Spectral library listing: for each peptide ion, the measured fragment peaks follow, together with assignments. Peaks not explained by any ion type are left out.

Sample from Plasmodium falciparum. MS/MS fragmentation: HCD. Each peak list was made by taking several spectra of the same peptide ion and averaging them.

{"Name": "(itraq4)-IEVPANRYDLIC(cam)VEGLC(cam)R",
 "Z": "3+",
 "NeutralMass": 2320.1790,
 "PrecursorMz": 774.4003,
 "peaks": [[133.0431, 28, "Imm-C(cam)"], [136.0757, 21, "Imm-Y"], [141.1023, 9, "int. PA-CO"], [145.1084, 100, "tag ion"], [158.0924, 13, "y1-NH3"], [169.0972, 11, "int. PA"], [175.1190, 52, "y1"], [201.1235, 13, "int. EV-CO"], [229.1182, 6, "int. EV"], [230.1977, 19, "a1"], [232.1114, 12, "int. C(cam)V-CO"], [258.1932, 26, "b1"], [260.1062, 8, "int. C(cam)V"], [274.1218, 6, "int. IC(cam)"], [283.1401, 11, "int. PAN"], [318.1231, 40, "y2-NH3"], [335.1499, 10, "y2"], [359.2413, 11, "a2"], [387.2361, 69, "b2"], [389.1494, 5, "int. C(cam)VE"], [431.2073, 5, "y3-NH3"], [439.2413, 8, "int. PANR"], [446.1709, 5, "int. C(cam)VEG"], [458.3104, 14, "a3"], [462.7737, 5, "b7++"], [488.2290, 8, "y4-NH3"], [505.2560, 60, "y4"], [601.8189, 24, "b9++"], [634.2990, 15, "y5"], [658.3614, 9, "b10++"], [714.9035, 7, "b11++"], [717.3323, 21, "int. PANRYD"], [733.3671, 12, "y6"], [794.9188, 6, "b12++"], [893.3976, 26, "y7"], [909.9352, 7, "y15-NH3++"], [918.4489, 42, "y15++"], [967.9833, 21, "y16++"], [1006.4815, 12, "y8"], [1023.4987, 5, "y17-H2O++"], [1032.5048, 22, "y17++"], [1119.5654, 24, "y9"], [1234.5914, 7, "y10"], [1397.6559, 8, "y11"]]}
Match probability: 99%

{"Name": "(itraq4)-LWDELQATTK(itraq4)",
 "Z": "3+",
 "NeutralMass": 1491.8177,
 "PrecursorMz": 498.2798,
 "peaks": [[101.0714, 22, "Imm-Q"], [102.0554, 11, "Imm-E"], [145.0981, 3, "int. AT-CO"], [145.1086, 30, "tag ion"], [155.0823, 5, "int. AT-H2O"], [159.0925, 11, "Imm-W"], [173.0930, 3, "int. AT"], [230.1991, 9, "a1"], [242.1512, 4, "int. LQ"], [245.0785, 3, "int. DE"], [258.1948, 24, "b1"], [291.2162, 100, "y1"], [337.7031, 8, "y5-H2O++"], [374.2538, 6, "y2-H2O"], [392.2646, 48, "y2"], [444.2753, 7, "b2"], [475.3028, 3, "y3-H2O"], [493.3132, 37, "y3"], [546.3404, 12, "y4-H2O"], [559.3029, 61, "b3"], [564.3507, 33, "y4"], [660.3514, 9, "a4"], [675.3842, 10, "y5-NH3"], [688.3464, 77, "b4"], [692.4106, 3, "y5"], [801.4314, 14, "b5"], [929.4908, 3, "b6"]]}
Match probability: 99%

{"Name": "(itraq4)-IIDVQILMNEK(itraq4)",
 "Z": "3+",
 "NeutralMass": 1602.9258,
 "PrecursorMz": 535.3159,
 "peaks": [[145.1080, 14, "tag ion"], [199.1809, 11, "int. IL-CO"], [227.1756, 5, "int. IL"], [230.1978, 5, "a1"], [244.0935, 5, "int. NE"], [258.1941, 13, "b1"], [291.2156, 97, "y1"], [371.2784, 12, "b2"], [402.2479, 18, "y2-H2O"], [420.2588, 25, "y2"], [486.3056, 100, "b3"], [517.2751, 18, "y3-NH3"], [557.3793, 6, "a4"], [585.3743, 76, "b4"], [648.3156, 12, "y4-NH3"], [665.3426, 75, "y4"], [761.4007, 5, "y5-NH3"], [778.4271, 30, "y5"], [826.5176, 33, "b6"], [891.5129, 7, "y6"]]}
Match probability: 99%